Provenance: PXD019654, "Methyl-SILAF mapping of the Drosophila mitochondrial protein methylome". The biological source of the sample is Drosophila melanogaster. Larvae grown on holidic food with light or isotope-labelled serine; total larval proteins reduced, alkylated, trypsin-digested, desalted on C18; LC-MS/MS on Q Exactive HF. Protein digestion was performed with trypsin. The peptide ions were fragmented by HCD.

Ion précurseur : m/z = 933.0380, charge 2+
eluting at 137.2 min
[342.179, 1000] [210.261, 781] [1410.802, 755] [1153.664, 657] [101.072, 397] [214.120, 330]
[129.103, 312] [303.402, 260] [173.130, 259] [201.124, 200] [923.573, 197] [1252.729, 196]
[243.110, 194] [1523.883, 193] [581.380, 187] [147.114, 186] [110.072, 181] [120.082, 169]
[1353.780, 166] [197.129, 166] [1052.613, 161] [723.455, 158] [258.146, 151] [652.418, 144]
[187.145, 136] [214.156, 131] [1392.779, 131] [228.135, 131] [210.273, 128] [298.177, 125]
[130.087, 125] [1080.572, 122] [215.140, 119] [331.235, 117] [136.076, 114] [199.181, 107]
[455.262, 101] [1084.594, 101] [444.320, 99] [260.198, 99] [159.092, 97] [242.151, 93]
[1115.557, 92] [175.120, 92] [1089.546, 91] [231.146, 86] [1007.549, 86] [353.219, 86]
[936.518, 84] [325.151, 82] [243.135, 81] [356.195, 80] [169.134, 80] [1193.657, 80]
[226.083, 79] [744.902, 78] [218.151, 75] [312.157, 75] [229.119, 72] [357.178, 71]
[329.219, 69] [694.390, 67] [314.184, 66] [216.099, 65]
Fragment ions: 101.072 = imm Q | 110.072 = imm H | 129.103 = y(1)-H2O | 130.087 = y(1)-NH3 | 147.114 = y(1) | 201.124 = y(2)-NH3 | 214.120 = b(2) | 214.156 = int. QI-CO | 218.151 = y(2) | 242.151 = int. QI | 243.110 = int. NQ | 258.146 = int. GTV | 314.184 = a(3) | 325.151 = b(3)-NH3 | 331.235 = y(3) | 342.179 = b(3) | 356.195 = int. NQI | 444.320 = y(4) | 455.262 = b(4) | 581.380 = y(5) | 652.418 = y(6) | 694.390 = b(7)-H2O | 723.455 = y(7) | 923.573 = y(9) | 1052.613 = y(10) | 1153.664 = y(11) | 1252.729 = y(12) | 1353.780 = y(13) | 1392.779 = y(14)-H2O | 1410.802 = y(14) | 1523.883 = y(15)
Sequence: VNQIGTVTESIAAHLLAK (very likely)
PTMs: none
Chemical formula: C82H141N23O26
Theoretical neutral mass: 1864.0418 Da
Precursor error: +10.5 ppm
Explained intensity: 62%
Taxon: Drosophila melanogaster
Precursor neutral mass: 1864.061 Da